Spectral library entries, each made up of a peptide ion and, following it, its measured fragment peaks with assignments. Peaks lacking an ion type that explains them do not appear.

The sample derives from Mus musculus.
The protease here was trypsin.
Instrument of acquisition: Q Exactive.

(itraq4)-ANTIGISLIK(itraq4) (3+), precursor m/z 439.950
143.12/8.2 internal IG-CO
145.11/22.4 cleaved tag
171.11/3.1 internal IG
173.13/31.8 internal IS-CO
183.11/3.7 internal IS-H2O
188.15/3.1 a1
201.12/7.9 internal IS
216.15/8.4 b1
240.13/7.9 internal GIS-H2O
258.14/3.3 internal GIS
291.21/100.0 y1
330.19/11.8 b2
403.24/11.6 a3
404.30/75.3 y2
413.23/36.7 b3-H2O
431.24/38.0 b3
516.33/8.8 a4
517.38/13.4 y3
526.31/9.4 b4-H2O
544.32/11.1 b4
583.33/3.4 b5-H2O
586.41/1.9 y4-H2O
601.34/45.0 b5
604.41/17.8 y4
714.42/3.5 b6
783.45/5.6 b7-H2O
Estimated probability: 99%

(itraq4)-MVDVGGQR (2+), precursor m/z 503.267
104.05/15.2 imm. M
112.09/4.3 imm. R-NH3
145.11/100.0 cleaved tag
158.09/6.1 y1-NH3
175.12/33.1 y1
248.15/32.0 a1
276.15/37.3 b1
286.15/4.3 y2-NH3
303.18/4.9 y2
375.22/3.9 b2
400.19/7.0 y4-NH3
417.22/10.1 y4
490.25/27.2 b3
499.26/3.7 y5-NH3
516.29/52.8 y5
589.31/3.3 b4
631.32/17.4 y6
646.34/3.2 b5
Estimated probability: 99%

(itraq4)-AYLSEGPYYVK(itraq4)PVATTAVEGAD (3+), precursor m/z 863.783
101.07/19.6 internal GA-CO
102.06/9.2 imm. E
129.07/21.8 internal GA
134.04/34.6 y1
136.08/48.7 imm. Y
143.12/15.5 internal VA-CO
145.11/50.2 cleaved tag
169.13/13.9 internal PV-CO
171.11/10.0 internal VA
187.07/17.7 y2-H2O
188.15/14.8 a1
197.13/12.2 internal PV
201.12/17.4 internal LS
205.08/26.6 y2
216.15/36.5 b1
229.12/16.8 internal VE
262.10/11.0 y3
268.17/16.8 internal PVA
286.14/8.9 internal VEG
379.21/73.7 b2
391.14/7.3 y4
464.30/32.4 a3
469.33/10.7 internal VK(itraq4)P
492.29/100.0 b3
535.34/17.2 internal YVK(itraq4)
540.36/14.3 internal K(itraq4)PVA
561.32/27.0 b4-H2O
579.33/35.9 b4
690.36/28.3 b5-H2O
708.37/55.0 b5
747.38/9.0 b6-H2O
765.39/98.5 b6
780.42/84.9 b11++
795.45/18.2 internal PYYVK(itraq4)
878.48/34.3 b13++
914.00/15.9 b14++
955.52/17.9 b15-H2O++
964.53/6.8 b15++
1006.04/15.6 b16-H2O++
1025.51/47.9 b8
1041.56/12.7 b17-H2O++
1160.58/11.6 a9
1188.57/18.8 b9
1287.64/10.3 b10
Estimated probability: 99%

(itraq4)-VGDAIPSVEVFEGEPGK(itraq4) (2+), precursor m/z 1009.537
120.08/3.0 imm. F
145.11/13.5 cleaved tag
159.11/1.2 internal SV-CO
167.08/2.7 internal PS-H2O
185.09/3.5 internal PS
187.11/1.4 internal SV
201.12/1.5 internal VE-CO
216.18/5.2 a1
229.12/3.3 internal VE
244.18/7.4 b1
249.12/1.2 internal FE-CO
266.15/5.3 internal PSV-H2O
277.12/2.8 internal FE
284.16/5.6 internal PSV
291.21/21.1 y1
301.20/1.6 b2
316.15/2.0 internal SVE
328.19/1.5 internal VEV
334.14/2.3 internal FEG
348.24/10.3 y2
376.19/1.0 internal EVF
413.20/16.2 internal PSVE
416.23/95.8 b3
427.28/2.3 y3-H2O
445.29/100.0 y3
459.27/6.4 a4
487.26/97.9 b4
512.27/5.9 internal PSVEV
556.32/7.2 y4-H2O
572.35/13.8 a5
574.34/1.7 y4
600.35/28.2 b5
613.34/1.8 y5-H2O
631.35/15.3 y5
659.34/2.2 internal PSVEVF
742.39/2.4 y6-H2O
760.40/3.6 y6
784.44/1.2 b7
907.47/8.5 y7
1006.53/3.2 y8
1012.54/1.3 b9
1135.57/1.3 y9
1400.71/1.5 y12-H2O
1418.72/5.4 y12
Estimated probability: 99%

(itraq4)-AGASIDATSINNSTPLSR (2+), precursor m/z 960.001
145.11/57.0 cleaved tag
175.12/44.0 y1
188.15/29.4 a1
216.15/32.1 b1
245.12/19.5 y2-NH3
273.17/45.2 b2
316.21/59.5 a3
344.20/84.2 b3
403.24/15.1 a4
413.23/80.3 b4-H2O
431.24/100.0 b4
455.26/47.1 y4-NH3
472.29/57.0 y4
516.33/18.1 a5
526.31/20.6 b5-H2O
544.32/19.2 b5
659.35/96.2 b6
730.39/38.9 b7
888.45/28.6 y8
1001.54/14.9 y9
1088.57/34.8 y10
1189.61/35.7 y11
1260.65/77.3 y12
1375.68/43.1 y13
Estimated probability: 99%

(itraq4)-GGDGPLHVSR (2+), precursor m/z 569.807
110.07/37.9 imm. H
112.09/3.7 imm. R-NH3
145.11/15.8 cleaved tag
158.09/7.0 y1-NH3
174.13/10.2 a1
175.12/37.5 y1
202.13/7.6 b1
209.14/6.7 internal HV-CO
231.16/2.9 a2
237.13/12.1 internal HV
245.12/4.6 y2-NH3
259.15/7.9 b2
262.15/13.9 y2
324.17/1.8 internal HVS
344.19/1.8 y3-NH3
361.22/9.8 y3
374.18/73.3 b3
389.70/28.1 b7++
405.22/6.4 internal GPLH
431.20/18.2 b4
439.23/3.7 b8++
481.25/7.4 y4-NH3
482.75/2.2 b9++
498.28/11.4 y4
528.25/12.5 b5
560.80/8.7 parent-H2O++
611.37/3.8 y5
613.34/22.9 a6
623.33/3.0 b6-H2O
641.34/45.6 b6
708.41/12.8 y6
747.43/5.9 y7-H2O
748.41/9.2 y7-NH3
750.40/10.3 a7
765.44/100.0 y7
778.40/9.5 b7
863.44/2.2 y8-NH3
877.47/2.3 b8
880.47/4.2 y8
937.48/12.3 y9
964.49/2.2 b9
Estimated probability: 99%